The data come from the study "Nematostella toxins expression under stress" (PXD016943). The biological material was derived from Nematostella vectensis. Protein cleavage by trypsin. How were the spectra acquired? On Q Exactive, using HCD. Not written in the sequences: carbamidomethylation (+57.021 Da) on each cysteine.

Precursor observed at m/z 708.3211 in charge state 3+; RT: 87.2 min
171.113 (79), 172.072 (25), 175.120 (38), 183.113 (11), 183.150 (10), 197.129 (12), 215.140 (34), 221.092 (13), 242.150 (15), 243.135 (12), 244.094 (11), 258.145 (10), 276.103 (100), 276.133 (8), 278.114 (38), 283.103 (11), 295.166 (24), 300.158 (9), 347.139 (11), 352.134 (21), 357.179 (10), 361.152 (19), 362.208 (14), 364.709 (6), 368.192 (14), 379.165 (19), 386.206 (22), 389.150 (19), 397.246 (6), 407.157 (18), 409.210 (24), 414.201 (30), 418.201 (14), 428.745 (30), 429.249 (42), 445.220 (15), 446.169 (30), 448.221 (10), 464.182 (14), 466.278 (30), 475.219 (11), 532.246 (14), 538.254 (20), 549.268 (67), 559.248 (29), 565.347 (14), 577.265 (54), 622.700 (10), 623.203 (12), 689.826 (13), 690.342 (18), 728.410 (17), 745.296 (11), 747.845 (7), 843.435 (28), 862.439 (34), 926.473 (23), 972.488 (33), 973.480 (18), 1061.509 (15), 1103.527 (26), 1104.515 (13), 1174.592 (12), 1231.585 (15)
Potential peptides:
1. LGANNCDFQMEDYVYKR | firm
Molecular formula: C91H135N25O30S2
Precursor mass error: +7.8 ppm
Backbone bonds with an ion: 11 of 16
Source protein: Small ribosomal subunit protein uS2 (v1g198553, A7RKS5)
Location: 25-41
Cleavage: one end was not made by the enzyme
Order not fixed by the main ion series: L1-G2, N4-D7, Y15-K16
Fragment assignments:
171.113 79 b2
172.072 25 ?
175.120 38 y1
183.113 11 ?
183.150 10 ?
197.129 12 ?
215.140 34 ?
221.092 13 ?
242.150 15 b3
243.135 12 ?
244.094 11 ?
258.145 10 ?
276.103 100 ?
276.133 8 ?
278.114 38 ?
283.103 11 ?
295.166 24 ?
300.158 9 ?
347.139 11 ?
352.134 21 ?
357.179 10 ?
361.152 19 ?
362.208 14 ?
364.709 6 y5++
368.192 14 ?
379.165 19 ?
386.206 22 ?
389.150 19 internal-QME
397.246 6 ?
407.157 18 ?
409.210 24 ?
414.201 30 ?
418.201 14 ?
428.745 30 ?
429.249 42 ?
445.220 15 ?
446.169 30 ?
448.221 10 ?
464.182 14 ?
466.278 30 y3
475.219 11 ?
532.246 14 ?
538.254 20 ?
549.268 67 ?
559.248 29 ?
565.347 14 y4
577.265 54 ?
622.700 10 ?
623.203 12 ?
689.826 13 y10++
690.342 18 ?
728.410 17 y5
745.296 11 b7
747.845 7 ?
843.435 28 y6
862.439 34 ?
926.473 23 ?
972.488 33 y7
973.480 18 ?
1061.509 15 ?
1103.527 26 y8
1104.515 13 ?
1174.592 12 ?
1231.585 15 y9